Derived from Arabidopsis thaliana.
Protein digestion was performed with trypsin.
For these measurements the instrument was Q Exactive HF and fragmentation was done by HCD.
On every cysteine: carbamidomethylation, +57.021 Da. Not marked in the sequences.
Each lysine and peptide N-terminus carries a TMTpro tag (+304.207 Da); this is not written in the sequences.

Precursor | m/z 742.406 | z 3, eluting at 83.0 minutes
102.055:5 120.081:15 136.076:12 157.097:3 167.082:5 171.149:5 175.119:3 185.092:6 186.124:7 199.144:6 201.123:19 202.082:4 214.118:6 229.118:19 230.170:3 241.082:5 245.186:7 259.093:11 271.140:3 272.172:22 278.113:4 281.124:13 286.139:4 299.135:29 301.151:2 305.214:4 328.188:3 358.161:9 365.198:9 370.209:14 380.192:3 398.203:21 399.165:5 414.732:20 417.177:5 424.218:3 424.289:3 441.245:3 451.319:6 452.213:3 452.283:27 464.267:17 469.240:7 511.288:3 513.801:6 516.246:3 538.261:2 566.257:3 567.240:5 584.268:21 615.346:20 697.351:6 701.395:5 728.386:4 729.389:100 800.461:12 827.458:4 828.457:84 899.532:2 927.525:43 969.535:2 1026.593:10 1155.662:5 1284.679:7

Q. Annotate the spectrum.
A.
b3: 729.389
b4: 828.457
b5: 927.525
PSN internal: 299.135
b1: 452.283
PSNV internal: 398.203
PSNVAD internal: 584.268
b2: 615.346
VE internal: 229.118
VE-CO internal: 201.123
Imm-F: 120.081
PSN-H2O internal: 281.124
a4: 800.461
Imm-Y: 136.076
EE internal: 259.093
b6: 1026.593
VEE internal: 358.161
y2: 245.186
b8: 1284.679
PSNVA internal: 469.240
NV-CO internal: 186.124
NV internal: 214.118
PS internal: 185.092
VV internal: 199.144
a3: 701.395
VV-CO internal: 171.149
EE-H2O internal: 241.082
PS-H2O internal: 167.082
Imm-E: 102.055
YN internal: 278.113
cleaved tag: 305.214
SN internal: 202.082
VAD internal: 286.139
a1: 424.289
PS-CO internal: 157.097
VVE internal: 328.188
SNV internal: 301.151
a5: 899.532

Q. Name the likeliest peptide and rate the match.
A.
1. FYNVVVEELPSNVADLL: 0.90
2. FYNVVVEEPLSNVADLL: 0.05

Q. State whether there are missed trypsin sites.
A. None.

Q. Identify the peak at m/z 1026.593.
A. Ion b6 is the peak at m/z 1026.593: the first 6 residues (FYNVVV), charge 1+.